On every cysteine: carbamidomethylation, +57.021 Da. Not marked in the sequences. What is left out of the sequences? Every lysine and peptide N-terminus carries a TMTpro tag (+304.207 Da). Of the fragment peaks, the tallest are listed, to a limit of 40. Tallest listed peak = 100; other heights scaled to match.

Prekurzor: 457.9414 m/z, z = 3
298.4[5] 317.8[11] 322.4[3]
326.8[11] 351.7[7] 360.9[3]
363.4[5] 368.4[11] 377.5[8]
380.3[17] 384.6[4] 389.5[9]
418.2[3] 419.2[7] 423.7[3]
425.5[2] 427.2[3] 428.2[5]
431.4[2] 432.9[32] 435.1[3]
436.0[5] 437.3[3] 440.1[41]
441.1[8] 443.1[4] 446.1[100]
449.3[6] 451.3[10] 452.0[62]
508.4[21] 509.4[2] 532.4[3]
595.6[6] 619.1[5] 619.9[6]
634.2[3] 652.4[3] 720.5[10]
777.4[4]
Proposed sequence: NLSTGSGK, confident
Modifications: only the fixed ones | Calculated monoisotopic mass: 1370.8015 Da | Explained intensity: 48% | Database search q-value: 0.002 | Source protein: Glycine N-acyltransferase (Glyat, Q91XE0) | Protein positions: 152-159 | Organism: Mus musculus | Observed mass: 1370.802 Da | Order not fixed by the main ion series: none
Peak labels:
317.8,y4-H2O²⁺
326.8,y4²⁺
368.4,y5-H2O²⁺
377.5,y5²⁺
380.3,b5-H2O²⁺
389.5,b5²⁺
419.2,b1
432.9,b6²⁺
451.3,y1
452.0,precursor-H2O³⁺
508.4,y2
509.4,y2+i
532.4,b2
652.4,y4
720.5,b4
777.4,b5

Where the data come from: The sample derives from Mus musculus. Sample conditions: material: liver; mixed channels: liver from 8 mouse strains (129S1/SvImJ, A/J, C57BL/6J, CAST/EiJ, NOD/ShiLtJ, NZO/HlLtJ, PWK/PhJ, WSB/EiJ). The protein sample was treated with trypsin for digestion. Mass spectrometer Orbitrap Eclipse, fragmentation CID. The fragment scans are low resolution (about ±0.5 m/z).